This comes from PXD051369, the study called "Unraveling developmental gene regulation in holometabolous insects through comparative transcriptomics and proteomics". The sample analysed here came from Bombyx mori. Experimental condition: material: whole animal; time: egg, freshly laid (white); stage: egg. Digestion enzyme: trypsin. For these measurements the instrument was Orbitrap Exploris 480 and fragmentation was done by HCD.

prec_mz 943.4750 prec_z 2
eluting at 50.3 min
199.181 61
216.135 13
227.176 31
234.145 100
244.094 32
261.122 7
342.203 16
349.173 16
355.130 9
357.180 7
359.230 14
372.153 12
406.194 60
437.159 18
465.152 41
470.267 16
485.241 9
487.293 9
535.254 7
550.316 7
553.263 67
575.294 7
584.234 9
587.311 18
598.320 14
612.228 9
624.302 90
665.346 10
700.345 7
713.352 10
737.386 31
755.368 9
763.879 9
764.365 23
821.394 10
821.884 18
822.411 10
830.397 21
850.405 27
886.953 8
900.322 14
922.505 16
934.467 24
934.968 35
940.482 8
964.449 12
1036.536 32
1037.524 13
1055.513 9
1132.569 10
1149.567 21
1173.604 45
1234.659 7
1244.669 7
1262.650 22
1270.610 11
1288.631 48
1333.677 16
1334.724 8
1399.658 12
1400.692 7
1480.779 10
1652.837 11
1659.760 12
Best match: LIDQQNHNK(cm)IAFGDSK (0.75); else none of these (0.25)
Peak identities: 199.181 [a2+] | 216.135 [y2-H2O+] | 227.176 [b2+] | 234.145 [y2+] | 244.094 [internal-DQ] | 342.203 [b3+] | 349.173 [y3+] | 357.180 [internal-IDQ] | 372.153 [internal-DQQ] | 406.194 [y4+] | 470.267 [b4+] | 535.254 [y5-H2O+] | 553.263 [y5+] | 575.294 [b9++] | 598.320 [b5+] | 624.302 [y6+] | 737.386 [y7+] | 763.879 [y13-H2O++] | 764.365 [y13-NH3++] | 821.394 [y14-H2O++] | 821.884 [y14-NH3++] | 830.397 [y14++] | 934.467 [precursor-H2O++] | 934.968 [precursor-NH3++] | 1037.524 [y9+] | 1149.567 [b9+] | 1234.659 [a10+] | 1262.650 [b10+] | 1270.610 [y11-H2O+] | 1288.631 [y11+] | 1333.677 [b11+] | 1399.658 [y12-NH3+] | 1659.760 [y14+]